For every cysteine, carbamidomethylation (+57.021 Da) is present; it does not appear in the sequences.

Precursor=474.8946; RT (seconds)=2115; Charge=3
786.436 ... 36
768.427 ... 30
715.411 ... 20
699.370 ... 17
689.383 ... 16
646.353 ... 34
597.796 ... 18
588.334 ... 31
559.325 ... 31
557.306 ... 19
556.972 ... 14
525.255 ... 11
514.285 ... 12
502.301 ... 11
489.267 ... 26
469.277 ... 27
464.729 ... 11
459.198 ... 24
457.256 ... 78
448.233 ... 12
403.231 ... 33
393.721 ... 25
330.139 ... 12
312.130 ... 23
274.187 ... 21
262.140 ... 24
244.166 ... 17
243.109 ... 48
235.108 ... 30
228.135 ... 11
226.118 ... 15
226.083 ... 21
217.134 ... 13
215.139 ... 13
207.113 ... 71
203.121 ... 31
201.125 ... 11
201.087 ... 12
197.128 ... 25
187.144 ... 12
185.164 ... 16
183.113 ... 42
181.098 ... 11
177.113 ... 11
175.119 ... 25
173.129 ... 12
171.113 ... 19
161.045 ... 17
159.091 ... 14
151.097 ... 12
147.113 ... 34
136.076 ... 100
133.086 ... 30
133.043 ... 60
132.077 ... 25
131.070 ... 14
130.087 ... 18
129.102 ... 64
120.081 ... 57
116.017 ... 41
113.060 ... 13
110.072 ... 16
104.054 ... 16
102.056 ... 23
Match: NQSFCPTVNLDK
Confidence: near certain
Modifications: only the fixed ones
Elemental formula: C60H95N17O21S
Mass error: +0.7 ppm
Intensity explained: 34%
Cleavages seen: 8 of 11
Species: Homo sapiens
Neutral mass: 1421.662 Da
Stretches of unproven order: N1-Q2, F4-C5, N9-L10
Explained peaks: 147.11 (y1), 262.14 (y2), 489.27 (y4), 588.33 (y5), 689.38 (y6), 786.44 (y7), 393.72 (y7^2), 243.11 (b2), 330.14 (b3), 129.10 (y1-H2O), 130.09 (y1-NH3), 768.43 (y7-H2O), 464.73 (y8-H2O^2), 226.08 (b2-NH3), 312.13 (b3-H2O), 459.20 (b4-H2O), 120.08 (imm. F), 133.04 (imm. C(cam))

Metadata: Sample from Homo sapiens. Sample details: strain: HEK293T; medium: DMEM with 10% fetal calf serum and 2 mM glutamine; method: Q Exactive, HCD, label-free. The sample was digested using trypsin. Fragmentation: HCD.